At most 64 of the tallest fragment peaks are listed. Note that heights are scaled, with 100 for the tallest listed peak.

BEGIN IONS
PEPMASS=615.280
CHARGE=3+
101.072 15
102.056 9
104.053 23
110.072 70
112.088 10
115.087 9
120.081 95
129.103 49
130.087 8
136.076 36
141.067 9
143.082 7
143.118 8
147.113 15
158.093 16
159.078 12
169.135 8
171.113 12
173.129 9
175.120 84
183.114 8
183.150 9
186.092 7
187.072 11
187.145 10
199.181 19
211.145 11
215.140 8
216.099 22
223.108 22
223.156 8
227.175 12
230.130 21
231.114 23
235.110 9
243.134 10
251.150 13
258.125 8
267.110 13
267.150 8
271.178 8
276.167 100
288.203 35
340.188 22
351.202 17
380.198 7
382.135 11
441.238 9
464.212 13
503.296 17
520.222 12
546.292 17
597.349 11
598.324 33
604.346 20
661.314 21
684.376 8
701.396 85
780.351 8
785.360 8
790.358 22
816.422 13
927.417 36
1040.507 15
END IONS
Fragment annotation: 175.120: y(1) +R; 288.203: y(2) +I; 546.292: y(4) +EE; 661.314: y(5) +D; 790.358: y(6) +E; 927.417: y(7) +H; 464.212: y(7)++; 1040.507: y(8) +L; 158.093: y(1)-NH3; 271.178: y(2)-NH3; 258.125: b(2)-H2O; 520.222: b(4)-H2O; 101.072: a(1); 382.135: internal DEH; 102.056: imm. E; 110.072: imm. H; 112.088: imm. R-NH3; 120.081: imm. F
Peptide call: QFFDEHLHEDEEIR
Posterior probability: 99%
Mods: none | Calculated mass: 1842.8173 Da | Bond coverage: 7 of 13 | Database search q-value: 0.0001 | Organism: Neurospora crassa | Order not fixed by the main ion series: Q1-H6

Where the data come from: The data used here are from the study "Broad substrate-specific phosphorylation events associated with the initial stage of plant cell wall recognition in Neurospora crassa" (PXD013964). This sample is of Neurospora crassa origin. Experimental condition: strain: FGSC 2489; genotype: wild type; medium: Vogel's salts, pre-grown on 2% sucrose; treatment: D-xylose; dose: 2 mM; time: 2 minute. Protein digestion was performed with trypsin. Instrument = Q Exactive.